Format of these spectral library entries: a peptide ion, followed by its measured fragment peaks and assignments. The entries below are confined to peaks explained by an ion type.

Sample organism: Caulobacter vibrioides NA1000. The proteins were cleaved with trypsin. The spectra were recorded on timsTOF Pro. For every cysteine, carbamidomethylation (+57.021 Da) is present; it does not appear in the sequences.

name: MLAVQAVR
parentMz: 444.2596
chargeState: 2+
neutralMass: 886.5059
MZ: [643.39,572.35,473.28,756.47,217.14,345.22,370.21,299.17,245.13,555.33,316.16,626.36,455.28]
abundance: [999,316,194,185,94,53,39,28,27,24,21,15,12]
ann: ["y6","y5","y4","y7","a2","y3","int. AVQA","int. AVQ","b2","y5-NH3","b3","y6-NH3","y4-H2O"]
Estimated confidence: 0.99